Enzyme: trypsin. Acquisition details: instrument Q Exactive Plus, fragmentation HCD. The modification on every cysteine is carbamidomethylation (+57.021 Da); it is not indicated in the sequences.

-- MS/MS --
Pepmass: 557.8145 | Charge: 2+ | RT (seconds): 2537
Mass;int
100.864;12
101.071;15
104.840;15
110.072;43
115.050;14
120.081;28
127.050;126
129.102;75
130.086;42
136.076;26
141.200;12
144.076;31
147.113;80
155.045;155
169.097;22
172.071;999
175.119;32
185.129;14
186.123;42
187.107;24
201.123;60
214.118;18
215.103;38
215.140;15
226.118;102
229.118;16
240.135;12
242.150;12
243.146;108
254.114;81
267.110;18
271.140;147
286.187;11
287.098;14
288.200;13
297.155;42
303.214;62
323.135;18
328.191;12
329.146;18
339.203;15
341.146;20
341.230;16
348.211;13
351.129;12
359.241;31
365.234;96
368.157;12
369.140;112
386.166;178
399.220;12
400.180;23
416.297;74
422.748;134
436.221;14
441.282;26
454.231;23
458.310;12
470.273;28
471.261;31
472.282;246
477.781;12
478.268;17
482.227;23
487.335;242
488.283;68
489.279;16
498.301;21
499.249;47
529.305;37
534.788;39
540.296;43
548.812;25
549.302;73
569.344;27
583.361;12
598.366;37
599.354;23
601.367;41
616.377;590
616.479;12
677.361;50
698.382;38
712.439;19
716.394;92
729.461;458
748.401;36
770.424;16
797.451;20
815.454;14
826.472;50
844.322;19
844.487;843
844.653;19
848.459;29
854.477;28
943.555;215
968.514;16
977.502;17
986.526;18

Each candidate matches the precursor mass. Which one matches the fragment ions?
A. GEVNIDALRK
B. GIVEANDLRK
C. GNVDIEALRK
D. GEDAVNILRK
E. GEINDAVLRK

C, i.e. GNVDIEALRK. b and y ions that find a matching peak: 7 for A, 7 for B, 17 for C, 5 for D and 5 for E.

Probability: 99%
Ion assignments: {"147.113": "y1", "303.214": "y2", "416.297": "y3", "487.335": "y4", "616.377": "y5", "729.461": "y6", "365.234": "y6^2+", "844.487": "y7", "422.748": "y7^2+", "943.555": "y8", "472.282": "y8^2+", "529.305": "y9^2+", "172.071": "b2", "271.140": "b3", "386.166": "b4", "499.249": "b5", "968.514": "b9", "129.102": "y1-18", "130.086": "y1-17", "286.187": "y2-17", "598.366": "y5-18", "599.354": "y5-17", "712.439": "y6-17", "826.472": "y7-18", "155.045": "b2-17", "254.114": "b3-17", "368.157": "b4-18", "369.140": "b4-17", "482.227": "b5-17", "144.076": "a2", "243.146": "a3", "548.812": "parent-18^2+", "549.302": "parent-17^2+", "185.129": "internal AL", "186.123": "internal NV-28", "187.107": "internal VD-28", "201.123": "internal DI-28", "214.118": "internal NV", "215.103": "internal VD", "229.118": "internal DI", "329.146": "internal NVD", "341.230": "internal ALR", "470.273": "internal EALR"}